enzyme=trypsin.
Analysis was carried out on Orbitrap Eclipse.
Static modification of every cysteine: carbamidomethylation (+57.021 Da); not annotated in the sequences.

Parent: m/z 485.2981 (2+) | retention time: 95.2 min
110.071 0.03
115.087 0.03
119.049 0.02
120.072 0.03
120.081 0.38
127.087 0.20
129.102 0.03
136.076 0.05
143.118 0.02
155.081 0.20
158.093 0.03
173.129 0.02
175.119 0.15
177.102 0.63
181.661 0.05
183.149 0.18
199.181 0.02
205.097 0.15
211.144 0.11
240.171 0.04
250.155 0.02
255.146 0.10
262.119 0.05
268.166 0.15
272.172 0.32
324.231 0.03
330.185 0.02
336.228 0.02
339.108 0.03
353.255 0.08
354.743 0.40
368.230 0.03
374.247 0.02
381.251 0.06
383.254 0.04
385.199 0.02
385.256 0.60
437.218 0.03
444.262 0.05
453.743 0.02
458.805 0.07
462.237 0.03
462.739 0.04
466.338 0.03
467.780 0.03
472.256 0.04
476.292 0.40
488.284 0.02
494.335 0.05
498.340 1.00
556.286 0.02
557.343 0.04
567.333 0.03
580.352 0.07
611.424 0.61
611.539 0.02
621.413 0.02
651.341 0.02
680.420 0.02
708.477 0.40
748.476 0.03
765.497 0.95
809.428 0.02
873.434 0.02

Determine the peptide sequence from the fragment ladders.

Precursor: m/z 485.2981; charge: 2+; neutral mass: 968.582 Da.

y-ion series, C-terminus onward, starting at 19.018 (water plus a proton):
y1 175.119: +156.101 = R
y2 272.172: +97.053 = P
y3 385.256: +113.084 = L/I
y4 498.340: +113.084 = L/I
y5 611.424: +113.084 = L/I
y6 708.477: +97.053 = P
y7 765.497: +57.020 = G
End of the y ladder to MH+: 204.09 = possibly F + G (order not shown)

The b-ion series, read from the N-terminus, with a start of 1.007 (one proton):
b2 205.097: +204.090 = possibly F + G (order not shown)
b3 262.119: +57.022 = G
b5 472.256: +210.137 = possibly L/I + P (order not shown)

Sequence with mass gaps: <204.090>GPLLLPR. Each L may be isoleucine.

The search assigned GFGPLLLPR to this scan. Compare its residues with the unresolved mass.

204.090: GF, 204.090 by calculation
Its calculated mass is 968.581 Da, and the precursor gives 968.582.

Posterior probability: 99%
Annotated peaks: 175.119 -> y1 | 272.172 -> y2 | 385.256 -> y3 | 498.340 -> y4 | 611.424 -> y5 | 708.477 -> y6 | 354.743 -> y6^2 | 765.497 -> y7 | 383.254 -> y7^2 | 205.097 -> b2 | 262.119 -> b3 | 472.256 -> b5 | 158.093 -> y1-NH3 | 255.146 -> y2-NH3 | 368.230 -> y3-NH3 | 748.476 -> y7-NH3 | 567.333 -> b6-H2O | 680.420 -> b7-H2O | 177.102 -> a2 | 444.262 -> a5 | 476.292 -> parent-H2O^2 | 127.087 -> internal GP-CO | 155.081 -> internal GP | 183.149 -> internal PL-CO | 211.144 -> internal PL | 268.166 -> internal GPL | 324.231 -> internal PLL | 381.251 -> internal GPLL | 120.081 -> Imm-F